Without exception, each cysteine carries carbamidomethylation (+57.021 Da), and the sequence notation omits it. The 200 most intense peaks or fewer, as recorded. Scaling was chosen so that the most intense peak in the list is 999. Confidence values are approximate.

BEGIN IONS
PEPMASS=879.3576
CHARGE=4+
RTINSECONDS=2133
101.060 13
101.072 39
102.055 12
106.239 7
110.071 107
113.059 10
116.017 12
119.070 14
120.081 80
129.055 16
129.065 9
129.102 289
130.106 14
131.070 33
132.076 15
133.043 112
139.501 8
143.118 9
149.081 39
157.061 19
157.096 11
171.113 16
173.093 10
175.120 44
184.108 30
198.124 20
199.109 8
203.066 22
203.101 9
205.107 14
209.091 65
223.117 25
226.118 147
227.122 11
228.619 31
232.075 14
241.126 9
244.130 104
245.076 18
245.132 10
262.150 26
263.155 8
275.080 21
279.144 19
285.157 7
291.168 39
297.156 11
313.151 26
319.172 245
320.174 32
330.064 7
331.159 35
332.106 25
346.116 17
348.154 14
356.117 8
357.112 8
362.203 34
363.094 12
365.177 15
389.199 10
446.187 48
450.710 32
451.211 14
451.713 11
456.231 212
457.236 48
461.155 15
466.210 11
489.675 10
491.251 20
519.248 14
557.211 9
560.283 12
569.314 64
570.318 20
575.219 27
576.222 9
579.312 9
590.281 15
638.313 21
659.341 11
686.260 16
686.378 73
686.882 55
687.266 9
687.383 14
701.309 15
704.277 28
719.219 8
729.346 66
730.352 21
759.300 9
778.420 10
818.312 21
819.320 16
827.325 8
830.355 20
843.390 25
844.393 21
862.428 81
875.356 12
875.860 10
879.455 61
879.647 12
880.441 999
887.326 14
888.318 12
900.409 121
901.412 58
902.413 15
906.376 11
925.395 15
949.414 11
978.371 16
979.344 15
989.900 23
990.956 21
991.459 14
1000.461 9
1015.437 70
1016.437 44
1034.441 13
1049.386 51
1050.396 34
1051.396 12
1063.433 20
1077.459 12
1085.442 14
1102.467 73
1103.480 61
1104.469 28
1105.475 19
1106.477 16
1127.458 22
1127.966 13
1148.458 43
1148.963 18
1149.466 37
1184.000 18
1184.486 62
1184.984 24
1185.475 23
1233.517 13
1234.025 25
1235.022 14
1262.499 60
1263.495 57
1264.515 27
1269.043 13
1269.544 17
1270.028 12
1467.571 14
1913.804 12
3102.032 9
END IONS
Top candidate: DKSDEENCAVATCRPDEFQCSDGNCIHGSR [0.99]
Modifications: only the fixed ones
Formula: C136H212N46O56S4
Calculated monoisotopic mass: 3513.4038 Da
Error: -0.7 ppm
Backbone bonds with an ion: 19 of 29
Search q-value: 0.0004
From protein: Low-density lipoprotein receptor (LDLR, P01130)
Species: Homo sapiens
Fragment matches:
y1	175.120
y2	262.150
y3	319.172
y4	456.231
y4++	228.619
y5	569.314
y5++	285.157
y6	729.346
y6++	365.177
y7	843.390
y8	900.409
y8++	450.710
y9	1015.437
y10	1102.467
y11	1262.499
y20++	1184.000
y21++	1233.517
y22++	1269.043
b2	244.130
b3	331.159
b4	446.187
b6	704.277
b7	818.312
b8++	489.675
b9	1049.386
b10	1148.458
y10-NH3	1085.442
b2-H2O	226.118
b3-H2O	313.151
b5-H2O	557.211
b6-H2O	686.260
internal-AV-CO	143.118
internal-AV	171.113
internal-AT	173.093
internal-SD	203.066
internal-CA	232.075
internal-DE	245.076
internal-NC	275.080
internal-NCA	346.116
internal-CSD	363.094
internal-SDEE	461.155
immonium Q	101.072
immonium E	102.055
immonium H	110.071
immonium F	120.081
immonium C(cam)	133.043
b2-H2O M+1	227.122
b2 M+1	245.132
y2 M+1	263.155
y3 M+1	320.174
y8++ M+1	451.211
y8++ M+2	451.713
y4 M+1	457.236
y5 M+1	570.318
b6-H2O M+1	687.266
y6 M+1	730.352
b7 M+1	819.320
y7 M+1	844.393
y8 M+1	901.412
y8 M+2	902.413
y9 M+1	1016.437
b9 M+1	1050.396
b9 M+2	1051.396
y10 M+1	1103.480
b10 M+1	1149.466
y21++ M+1	1234.025
y11 M+1	1263.495
y22++ M+1	1269.544

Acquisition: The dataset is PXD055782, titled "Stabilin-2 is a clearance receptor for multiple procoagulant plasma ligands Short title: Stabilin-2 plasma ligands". Species of origin: Homo sapiens. The sample: material: cultured cells incubated with human plasma; treatment: human plasma and biotin (TurboID proximity labeling); extract: streptavidin pull-down of biotinylated proteins. Cleaved with trypsin. MS2 spectra: HCD, acquired on Q Exactive.